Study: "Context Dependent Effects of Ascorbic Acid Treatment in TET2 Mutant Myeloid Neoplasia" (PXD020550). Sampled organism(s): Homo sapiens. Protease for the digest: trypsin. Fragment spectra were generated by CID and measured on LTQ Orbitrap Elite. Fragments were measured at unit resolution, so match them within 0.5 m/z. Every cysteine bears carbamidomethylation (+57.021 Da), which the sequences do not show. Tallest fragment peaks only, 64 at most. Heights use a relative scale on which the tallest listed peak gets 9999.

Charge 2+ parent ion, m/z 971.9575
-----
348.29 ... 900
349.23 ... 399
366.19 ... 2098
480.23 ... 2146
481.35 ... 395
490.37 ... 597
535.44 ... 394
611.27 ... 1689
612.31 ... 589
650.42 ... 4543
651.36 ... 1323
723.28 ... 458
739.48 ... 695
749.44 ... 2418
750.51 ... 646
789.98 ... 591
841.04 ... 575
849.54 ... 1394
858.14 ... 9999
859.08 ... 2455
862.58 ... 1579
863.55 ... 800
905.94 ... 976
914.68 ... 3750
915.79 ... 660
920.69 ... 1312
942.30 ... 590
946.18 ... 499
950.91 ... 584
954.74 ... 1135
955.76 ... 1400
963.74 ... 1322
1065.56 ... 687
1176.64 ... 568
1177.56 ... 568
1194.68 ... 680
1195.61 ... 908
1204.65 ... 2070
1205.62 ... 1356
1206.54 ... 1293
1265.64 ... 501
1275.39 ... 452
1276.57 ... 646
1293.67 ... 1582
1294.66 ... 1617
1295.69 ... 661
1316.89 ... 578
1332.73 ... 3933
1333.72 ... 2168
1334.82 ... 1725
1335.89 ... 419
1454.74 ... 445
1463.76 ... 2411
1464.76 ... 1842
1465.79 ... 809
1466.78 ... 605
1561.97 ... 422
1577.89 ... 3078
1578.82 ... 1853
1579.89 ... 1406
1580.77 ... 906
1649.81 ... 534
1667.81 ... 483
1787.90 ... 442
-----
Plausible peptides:
1. DLHNMQN[-17.0265]GSTLVCTLTR, 70%
2. something else, 30%
Interpreted peaks: 490.37: y4, 650.42: y5, 749.44: y6, 862.58: y7, 1204.65: y11, 1332.73: y12, 1463.76: y13, 1577.89: y14, 858.14: y15^2, 914.68: y16^2, 366.19: b3, 480.23: b4, 611.27: b5, 739.48: b6, 1194.68: b11, 1293.67: b12, 1667.81: b15, 348.29: b3-H2O, 1176.64: b11-H2O, 1276.57: b12-NH3, 1649.81: b15-H2O, 1265.64: a12, 481.35: b4 13C, 612.31: b5 13C, 651.36: y5 13C, 750.51: y6 13C, 863.55: y7 13C, 1205.62: y11 13C, 1294.66: b12 13C, 1333.72: y12 13C, 1464.76: y13 13C, 1578.82: y14 13C